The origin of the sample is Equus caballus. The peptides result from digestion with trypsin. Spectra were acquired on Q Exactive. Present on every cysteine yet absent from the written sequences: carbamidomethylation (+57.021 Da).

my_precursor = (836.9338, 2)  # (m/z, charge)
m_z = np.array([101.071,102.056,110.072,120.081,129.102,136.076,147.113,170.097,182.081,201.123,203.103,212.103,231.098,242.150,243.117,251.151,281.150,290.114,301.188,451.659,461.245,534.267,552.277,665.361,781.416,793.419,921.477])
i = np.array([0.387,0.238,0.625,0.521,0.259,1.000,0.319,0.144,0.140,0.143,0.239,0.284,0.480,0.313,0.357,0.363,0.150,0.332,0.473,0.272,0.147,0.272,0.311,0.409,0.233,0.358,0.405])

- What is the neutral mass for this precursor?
  1671.853 Da, i.e. (m/z − 1.00728) × 2.

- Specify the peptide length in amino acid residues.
  The peptide is 14 residues long.

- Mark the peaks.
  182.081 [y1 +Y], 281.150 [y2 +V], 251.151 [b2 +HL], 552.277 [b5 +DSV], 665.361 [b6 +L], 793.419 [b7 +Q], 921.477 [b8 +Q], 461.245 [b8(2+)], 534.267 [b5-H2O], 203.103 [internal TE-CO], 231.098 [internal TE], 242.150 [internal LQ], 101.071 [imm Q], 102.056 [imm E], 110.072 [imm H], 136.076 [imm Y]

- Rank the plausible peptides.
  HLDSVLQQLQTEVY [almost certain, 99%]

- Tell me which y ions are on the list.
  y1 and y2.

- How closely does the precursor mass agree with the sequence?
  Expected m/z 836.9307; deviation +3.7 ppm.